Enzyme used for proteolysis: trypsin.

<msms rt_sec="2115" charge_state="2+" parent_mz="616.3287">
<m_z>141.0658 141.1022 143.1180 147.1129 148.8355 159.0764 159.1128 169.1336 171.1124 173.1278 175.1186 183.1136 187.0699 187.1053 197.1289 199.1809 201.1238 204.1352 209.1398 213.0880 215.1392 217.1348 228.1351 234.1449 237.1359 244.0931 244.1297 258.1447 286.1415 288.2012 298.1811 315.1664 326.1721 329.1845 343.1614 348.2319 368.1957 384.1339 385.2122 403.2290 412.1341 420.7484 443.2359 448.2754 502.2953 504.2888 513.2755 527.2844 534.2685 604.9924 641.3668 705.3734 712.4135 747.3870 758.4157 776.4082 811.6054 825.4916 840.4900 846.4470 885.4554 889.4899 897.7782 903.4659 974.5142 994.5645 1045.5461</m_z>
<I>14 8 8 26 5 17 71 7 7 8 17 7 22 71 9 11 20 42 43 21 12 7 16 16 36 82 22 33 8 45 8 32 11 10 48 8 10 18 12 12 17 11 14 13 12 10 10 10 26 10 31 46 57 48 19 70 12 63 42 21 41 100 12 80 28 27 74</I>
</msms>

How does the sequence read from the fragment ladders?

The precursor m/z of 616.3287 at charge 2+ translates to a neutral mass of 1230.643 Da.

y-ion series, C-terminus onward, starting at 19.018 (water plus a proton):
y1 175.1186: +156.1008 = R
y2 288.2012: +113.0826 = L/I
y3 403.2290: +115.0278 = D
y4 534.2685: +131.0395 = M
y6 747.3870: +213.1185 = a gap, perhaps G + R, or N + V
y7 846.4470: +99.0600 = V
y8 903.4659: +57.0189 = G
y9 974.5142: +71.0483 = A
y10 1045.5461: +71.0319 = A
From the final y ion to the whole peptide (MH+): 186.10 = a gap, perhaps S + V

The b ions, taken from the N-terminus, build up from a proton (1.007):
b? 187.1053: +186.0980 = a gap, perhaps W, or S + V
b? 258.1447: +71.0394 = A
b? 329.1845: +71.0398 = A

These steps get as far as [186.0980]AAGV[213.1185]MDLR, leaving the gaps open. L is written for L/I.

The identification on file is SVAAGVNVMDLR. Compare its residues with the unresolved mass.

Gap 186.0980 -> SV (186.100)
Gap 213.1185 -> NV (213.111)
Calculated mass 1230.639 Da; observed 1230.643 Da.

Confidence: high
Peak annotations:
ion	m/z
y1 +R	175.12
y2 +L	288.20
y3 +D	403.23
y4 +M	534.27
y6 +NV	747.39
y7 +V	846.45
y8 +G	903.47
y9 +A	974.51
y10 +A	1045.55
b2 +SV	187.11
b3 +A	258.14
b4 +A	329.18
y3-H2O	385.21
y8-H2O	885.46
y8-H2O++	443.24
b5-H2O	368.20
a2	159.11
internal AGV	228.14